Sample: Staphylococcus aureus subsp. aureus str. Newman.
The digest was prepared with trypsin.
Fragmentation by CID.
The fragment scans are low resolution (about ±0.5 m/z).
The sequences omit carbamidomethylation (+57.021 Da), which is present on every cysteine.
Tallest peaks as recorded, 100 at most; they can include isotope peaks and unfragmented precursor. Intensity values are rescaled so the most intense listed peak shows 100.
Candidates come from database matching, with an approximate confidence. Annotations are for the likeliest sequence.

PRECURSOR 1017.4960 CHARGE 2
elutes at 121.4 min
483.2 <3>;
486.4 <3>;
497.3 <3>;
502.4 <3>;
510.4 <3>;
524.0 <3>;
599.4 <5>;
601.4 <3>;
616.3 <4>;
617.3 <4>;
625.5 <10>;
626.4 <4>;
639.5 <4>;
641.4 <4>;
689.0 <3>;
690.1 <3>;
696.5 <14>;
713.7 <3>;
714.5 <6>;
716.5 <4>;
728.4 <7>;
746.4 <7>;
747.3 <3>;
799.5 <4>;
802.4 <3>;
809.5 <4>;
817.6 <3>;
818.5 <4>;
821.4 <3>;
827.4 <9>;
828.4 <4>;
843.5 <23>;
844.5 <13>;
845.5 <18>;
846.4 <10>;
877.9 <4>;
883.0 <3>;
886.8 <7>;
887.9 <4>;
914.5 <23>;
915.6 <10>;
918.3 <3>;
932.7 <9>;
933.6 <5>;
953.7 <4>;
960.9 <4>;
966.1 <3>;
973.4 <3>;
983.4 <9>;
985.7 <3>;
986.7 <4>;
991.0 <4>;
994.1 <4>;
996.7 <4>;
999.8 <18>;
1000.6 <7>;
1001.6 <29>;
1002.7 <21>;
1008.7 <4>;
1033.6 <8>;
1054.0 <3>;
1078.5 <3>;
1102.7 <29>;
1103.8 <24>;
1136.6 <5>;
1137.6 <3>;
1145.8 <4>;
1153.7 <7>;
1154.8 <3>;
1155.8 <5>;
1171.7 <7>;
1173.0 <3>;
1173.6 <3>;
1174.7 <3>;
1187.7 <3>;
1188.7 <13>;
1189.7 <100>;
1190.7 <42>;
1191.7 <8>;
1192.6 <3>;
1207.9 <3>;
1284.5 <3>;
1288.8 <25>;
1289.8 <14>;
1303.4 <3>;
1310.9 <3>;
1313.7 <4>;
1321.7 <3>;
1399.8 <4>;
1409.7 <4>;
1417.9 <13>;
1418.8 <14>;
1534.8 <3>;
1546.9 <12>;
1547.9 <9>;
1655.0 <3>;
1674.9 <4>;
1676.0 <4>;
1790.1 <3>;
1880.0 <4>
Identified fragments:
y4	510.4
y5 +D	625.5
y6 +A	696.5
y7 +F	843.5
y9 +SA	1001.6
y10 +T	1102.7
y11 +S	1189.7
y12 +V	1288.8
y13 +E	1417.9
y14 +E	1546.9
y15++ +A	809.5
y16 +G	1674.9
b6	617.3
b7 +E	746.4
b8 +V	845.5
b10 +ST	1033.6
b14	1409.7
b18	1880.0
y11-H2O	1171.7
y13-H2O	1399.8
b6-H2O	599.4
b7-H2O	728.4
b8-H2O	827.4
b12-H2O	1173.6
y8 or b9-H2O	914.5
y5 iso1	626.4
b7 iso1	747.3
y7 iso1	844.5
b8 iso1	846.4
y9 iso1	1002.7
y10 iso1	1103.8
y11 iso1	1190.7
y12 iso1	1289.8
y14 iso1	1547.9
y16 iso1	1676.0
Sequence: LMDGAEEVSTSAFADELIK(+8.01) (99%)
Modifications: a heavy SILAC label on K19; Molecular formula: C81[13C]6H140N18[15N]2O33S; Backbone bonds with an ion: 13 of 18; Species: Staphylococcus aureus; Residues whose order the peaks leave open: L1-D3, S11-A12, E16-I18